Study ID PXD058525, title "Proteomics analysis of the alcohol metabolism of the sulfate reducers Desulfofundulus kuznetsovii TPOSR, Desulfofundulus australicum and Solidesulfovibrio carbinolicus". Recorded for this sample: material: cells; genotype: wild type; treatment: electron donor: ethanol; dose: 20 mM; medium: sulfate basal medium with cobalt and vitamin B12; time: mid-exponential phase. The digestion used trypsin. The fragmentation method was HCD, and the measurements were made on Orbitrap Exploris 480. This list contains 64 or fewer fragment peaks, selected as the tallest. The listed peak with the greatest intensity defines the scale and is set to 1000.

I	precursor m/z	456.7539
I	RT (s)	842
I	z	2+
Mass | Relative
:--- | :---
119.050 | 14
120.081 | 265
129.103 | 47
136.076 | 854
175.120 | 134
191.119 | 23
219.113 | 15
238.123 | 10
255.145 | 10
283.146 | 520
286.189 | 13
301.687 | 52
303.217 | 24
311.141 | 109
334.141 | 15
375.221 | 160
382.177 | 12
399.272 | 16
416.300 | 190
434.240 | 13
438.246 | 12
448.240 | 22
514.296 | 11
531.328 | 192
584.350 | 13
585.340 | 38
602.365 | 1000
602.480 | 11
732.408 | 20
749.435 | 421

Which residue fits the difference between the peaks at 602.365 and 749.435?
The gap is 147.070, which matches phenylalanine (F), residue mass 147.068.

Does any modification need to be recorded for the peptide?
No modification to report.

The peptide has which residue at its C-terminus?
It is arginine (R).

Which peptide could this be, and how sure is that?
YFADLKR
Confidence: 99%

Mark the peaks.
immonium F (120.081) | immonium Y (136.076) | y1 (175.120) | int FA-CO (191.119) | int FA (219.113) | a2 (283.146) | y2-NH3 (286.189) | y5++ (301.687) | y2 (303.217) | b2 (311.141) | int FAD (334.141) | y6++ (375.221) | b3 (382.177) | y3-NH3 (399.272) | y3 (416.300) | p-NH3++ (448.240) | y4-NH3 (514.296) | y4 (531.328) | y5-H2O (584.350) | y5-NH3 (585.340) | y5 (602.365) | y6-NH3 (732.408) | y6 (749.435)

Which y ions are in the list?
y1, y2, y3, y4, y5 and y6.